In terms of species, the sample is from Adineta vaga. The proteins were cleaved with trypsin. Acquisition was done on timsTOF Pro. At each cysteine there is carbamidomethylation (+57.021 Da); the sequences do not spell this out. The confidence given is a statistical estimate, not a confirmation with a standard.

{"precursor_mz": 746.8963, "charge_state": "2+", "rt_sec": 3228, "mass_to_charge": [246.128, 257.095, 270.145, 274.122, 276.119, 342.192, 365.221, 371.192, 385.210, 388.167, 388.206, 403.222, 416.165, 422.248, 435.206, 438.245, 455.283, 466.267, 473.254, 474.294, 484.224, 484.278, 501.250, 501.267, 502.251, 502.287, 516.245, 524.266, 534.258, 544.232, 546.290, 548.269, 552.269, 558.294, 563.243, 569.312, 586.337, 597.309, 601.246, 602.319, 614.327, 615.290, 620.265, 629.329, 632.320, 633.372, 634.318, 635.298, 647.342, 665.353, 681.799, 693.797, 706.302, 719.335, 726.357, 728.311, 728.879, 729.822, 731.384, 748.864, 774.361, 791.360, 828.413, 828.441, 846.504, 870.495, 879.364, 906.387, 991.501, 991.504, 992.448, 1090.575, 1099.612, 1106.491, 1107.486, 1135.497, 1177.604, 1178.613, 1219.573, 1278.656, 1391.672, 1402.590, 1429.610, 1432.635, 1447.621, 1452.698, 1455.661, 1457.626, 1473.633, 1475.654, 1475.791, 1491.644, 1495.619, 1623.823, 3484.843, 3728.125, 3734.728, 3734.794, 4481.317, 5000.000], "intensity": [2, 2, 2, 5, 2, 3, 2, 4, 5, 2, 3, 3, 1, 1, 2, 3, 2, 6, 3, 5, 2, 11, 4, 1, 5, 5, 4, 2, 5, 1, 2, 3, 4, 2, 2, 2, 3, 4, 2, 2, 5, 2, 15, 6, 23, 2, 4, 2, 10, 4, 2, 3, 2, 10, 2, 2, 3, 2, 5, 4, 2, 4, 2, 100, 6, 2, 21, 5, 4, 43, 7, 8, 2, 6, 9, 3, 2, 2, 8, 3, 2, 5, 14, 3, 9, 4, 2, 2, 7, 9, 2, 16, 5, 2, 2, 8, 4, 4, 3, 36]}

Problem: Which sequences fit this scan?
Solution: ITTSVYPVPSICR
Match confidence: confident, 99%
Lower-ranked matches: none close

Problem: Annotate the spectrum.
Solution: y_7 828.44 | y_8 991.50 | y_5 632.32 | b_5-H2O 484.28 | b_6-H2O 647.34 | y_9 1090.58 | b_5 502.29 | b_4-H2O 385.21 | a_5 474.29 | y_6 731.38 | b_6 665.35 | y_11 1278.66 | b_4 403.22 | y_10 isotope 1178.61 | y_5-NH3 615.29 | y_10 1177.60

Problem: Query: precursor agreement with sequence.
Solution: That is an error of +1.7 ppm, since the calculated m/z is 746.8951.

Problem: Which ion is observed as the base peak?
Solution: For m/z 828.441, the assignment is y_7: the last 7 residues (PVPSICR), charge 1+.

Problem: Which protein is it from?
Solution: NAD(+) kinase (XAT740_LOCUS47081, A0A816AHT6, Adineta ricciae), residues 449 to 461; number of other genes with the same peptide: 2.